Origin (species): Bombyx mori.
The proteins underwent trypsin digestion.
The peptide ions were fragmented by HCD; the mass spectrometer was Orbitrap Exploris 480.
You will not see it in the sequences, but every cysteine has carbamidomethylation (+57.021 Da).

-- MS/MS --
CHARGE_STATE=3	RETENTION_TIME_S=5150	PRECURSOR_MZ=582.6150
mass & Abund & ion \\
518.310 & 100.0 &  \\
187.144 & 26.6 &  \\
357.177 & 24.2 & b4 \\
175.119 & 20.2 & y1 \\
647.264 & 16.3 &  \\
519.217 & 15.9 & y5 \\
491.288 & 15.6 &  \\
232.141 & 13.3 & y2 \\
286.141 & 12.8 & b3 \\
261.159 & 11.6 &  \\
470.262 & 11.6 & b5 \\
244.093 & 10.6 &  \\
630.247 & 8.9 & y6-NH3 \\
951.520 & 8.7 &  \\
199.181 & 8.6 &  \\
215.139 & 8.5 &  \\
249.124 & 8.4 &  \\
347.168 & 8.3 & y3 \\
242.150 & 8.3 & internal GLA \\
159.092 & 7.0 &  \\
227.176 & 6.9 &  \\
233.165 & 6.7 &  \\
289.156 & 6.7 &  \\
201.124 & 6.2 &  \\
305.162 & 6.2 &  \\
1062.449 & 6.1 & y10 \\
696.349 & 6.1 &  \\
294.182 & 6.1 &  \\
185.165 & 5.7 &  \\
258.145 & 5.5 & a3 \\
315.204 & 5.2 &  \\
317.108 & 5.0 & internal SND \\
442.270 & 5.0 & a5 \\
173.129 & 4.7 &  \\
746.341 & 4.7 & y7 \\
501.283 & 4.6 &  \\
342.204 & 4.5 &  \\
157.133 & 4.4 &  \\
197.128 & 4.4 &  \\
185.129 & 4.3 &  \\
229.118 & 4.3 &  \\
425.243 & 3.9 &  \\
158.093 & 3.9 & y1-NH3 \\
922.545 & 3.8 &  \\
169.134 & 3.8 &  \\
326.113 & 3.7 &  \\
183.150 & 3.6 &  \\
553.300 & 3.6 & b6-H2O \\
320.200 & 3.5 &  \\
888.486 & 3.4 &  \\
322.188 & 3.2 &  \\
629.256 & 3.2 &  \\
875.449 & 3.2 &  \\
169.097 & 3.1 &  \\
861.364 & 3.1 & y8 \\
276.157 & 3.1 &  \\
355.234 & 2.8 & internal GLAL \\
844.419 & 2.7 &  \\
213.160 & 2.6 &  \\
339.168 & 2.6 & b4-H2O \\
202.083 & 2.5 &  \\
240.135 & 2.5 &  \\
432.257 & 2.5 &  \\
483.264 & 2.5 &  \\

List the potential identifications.
DGLALTLSNDVQGDDGR (firm)

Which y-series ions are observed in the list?
y1, y2, y3, y5, y7, y8 and y10.

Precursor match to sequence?
With a calculated m/z of 582.6149, the error comes to +0.2 ppm.